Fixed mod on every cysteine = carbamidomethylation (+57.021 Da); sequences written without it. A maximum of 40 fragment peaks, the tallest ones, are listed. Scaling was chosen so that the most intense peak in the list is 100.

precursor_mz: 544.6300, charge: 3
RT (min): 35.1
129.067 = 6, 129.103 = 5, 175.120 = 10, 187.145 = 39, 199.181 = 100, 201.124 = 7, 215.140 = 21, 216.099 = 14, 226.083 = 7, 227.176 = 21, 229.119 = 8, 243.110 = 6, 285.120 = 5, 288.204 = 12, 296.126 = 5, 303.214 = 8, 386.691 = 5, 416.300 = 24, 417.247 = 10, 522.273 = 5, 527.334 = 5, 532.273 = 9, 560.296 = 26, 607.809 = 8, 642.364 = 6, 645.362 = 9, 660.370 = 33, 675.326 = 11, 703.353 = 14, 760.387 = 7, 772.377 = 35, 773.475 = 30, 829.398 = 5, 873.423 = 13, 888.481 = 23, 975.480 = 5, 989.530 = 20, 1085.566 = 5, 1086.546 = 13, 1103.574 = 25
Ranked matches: {"LLSSQNTDLDELRK": "90%"}
Modifications: none
Molecular formula: C68H118N20O26
Monoisotopic mass: 1630.8526 Da
Precursor mass error: +9.5 ppm
Explained intensity: 56%
Bonds covered: 7 of 13
Residues the ladder does not order: S3-Q5, D8-L9, D10-E11, R13-K14
Peak assignments: y2 = 303.214, y3 = 416.300, y5 = 660.370, y7 = 888.481, y8 = 989.530, y9 = 1103.574, y12^2 = 703.353, b2 = 227.176, y1-H2O = 129.103, y4-H2O = 527.334, y5-H2O = 642.364, y9-H2O = 1085.566, y9-NH3 = 1086.546, y10-NH3^2 = 607.809, a2 = 199.181, internal-LS = 201.124, internal-SQ = 216.099, internal-DL = 229.119, internal-QN = 243.110

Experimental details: Source species: Homo sapiens. Precursor fragmentation: HCD.